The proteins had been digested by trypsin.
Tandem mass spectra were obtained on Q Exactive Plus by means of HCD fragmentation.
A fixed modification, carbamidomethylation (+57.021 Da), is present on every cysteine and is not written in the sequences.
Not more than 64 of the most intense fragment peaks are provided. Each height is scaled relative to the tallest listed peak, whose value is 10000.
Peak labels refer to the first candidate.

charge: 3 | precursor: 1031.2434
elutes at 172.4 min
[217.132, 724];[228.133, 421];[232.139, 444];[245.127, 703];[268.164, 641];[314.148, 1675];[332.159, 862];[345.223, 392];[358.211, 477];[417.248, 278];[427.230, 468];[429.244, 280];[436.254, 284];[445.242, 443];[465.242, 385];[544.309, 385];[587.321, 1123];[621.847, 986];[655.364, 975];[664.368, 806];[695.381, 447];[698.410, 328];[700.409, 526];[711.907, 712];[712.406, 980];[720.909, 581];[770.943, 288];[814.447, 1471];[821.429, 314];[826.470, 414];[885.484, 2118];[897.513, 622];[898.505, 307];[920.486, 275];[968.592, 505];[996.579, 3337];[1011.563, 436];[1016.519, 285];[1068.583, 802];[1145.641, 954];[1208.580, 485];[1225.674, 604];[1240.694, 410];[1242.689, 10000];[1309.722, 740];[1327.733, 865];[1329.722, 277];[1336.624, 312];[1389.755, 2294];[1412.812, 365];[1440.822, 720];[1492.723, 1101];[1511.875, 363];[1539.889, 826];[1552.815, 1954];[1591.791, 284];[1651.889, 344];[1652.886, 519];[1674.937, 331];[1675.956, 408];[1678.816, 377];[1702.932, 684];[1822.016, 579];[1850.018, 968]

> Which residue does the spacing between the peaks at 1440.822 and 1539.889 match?
The peaks are 99.067 apart, matching valine (V) with residue mass 99.068.

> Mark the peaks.
217.132	PF-CO internal
228.133	b3
232.139	y2
245.127	PF internal
314.148	PFS-H2O internal
332.159	PFS internal
345.223	y3
358.211	FPL internal
429.244	PLFA internal
445.242	PFSI internal
544.309	PFSIV internal
587.321	y5
621.847	y11(2+)
655.364	b13-H2O(2+)
664.368	b13(2+)
695.381	y12(2+)
700.409	y6
711.907	b14-H2O(2+)
712.406	b14-H2O(2+) 13C
720.909	b14(2+)
814.447	y7
885.484	y8
897.513	b9
996.579	b10
1145.641	y10
1225.674	y11-NH3
1240.694	b12
1242.689	y11
1309.722	b13-H2O
1327.733	b13
1389.755	y12
1412.812	a14
1440.822	b14
1511.875	a15
1539.889	b15
1552.815	y13
1651.889	y14
1652.886	y14 13C
1702.932	b16
1822.016	a17
1850.018	b17

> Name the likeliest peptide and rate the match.
GLGATLLRDVPFSIVYFPLFANLNQLGR, very high

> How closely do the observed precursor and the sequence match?
Taking 1031.2412 as the calculated m/z, the error equals +2.1 ppm.

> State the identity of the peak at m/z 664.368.
For m/z 664.368, the assignment is b13(2+): the first 13 residues (GLGATLLRDVPFS), charge 2+.